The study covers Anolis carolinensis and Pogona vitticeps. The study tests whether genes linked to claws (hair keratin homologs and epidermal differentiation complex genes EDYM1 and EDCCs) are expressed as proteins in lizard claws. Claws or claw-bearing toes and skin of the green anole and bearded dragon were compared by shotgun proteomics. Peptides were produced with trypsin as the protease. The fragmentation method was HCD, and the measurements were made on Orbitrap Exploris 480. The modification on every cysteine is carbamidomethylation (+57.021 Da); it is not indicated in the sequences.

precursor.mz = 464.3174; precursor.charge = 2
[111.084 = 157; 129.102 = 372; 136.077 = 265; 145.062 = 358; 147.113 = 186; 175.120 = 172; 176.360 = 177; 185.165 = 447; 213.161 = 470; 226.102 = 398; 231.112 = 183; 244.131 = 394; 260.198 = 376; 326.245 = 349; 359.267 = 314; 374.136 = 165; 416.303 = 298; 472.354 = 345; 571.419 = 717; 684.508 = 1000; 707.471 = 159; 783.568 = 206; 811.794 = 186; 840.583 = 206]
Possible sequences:
1. SGVIVLVIK (prob. 0.99)
PTMs: none; Elemental formula: C44H82N10O11; Calculated mass: 926.6165 Da; Bond coverage: 8 of 8; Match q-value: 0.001; Residues the ladder does not order: none
Peak labels: 684.508 (y6+), 571.419 (y5+), 213.161 (int(VI)), 185.165 (int(VI-CO)), 244.131 (b3+), 260.198 (y2+), 129.102 (y1-H2O+), 145.062 (b2+), 326.245 (int(IVL)), 472.354 (y4+), 359.267 (y3+), 783.568 (y7+), 840.583 (y8+), 147.113 (y1+)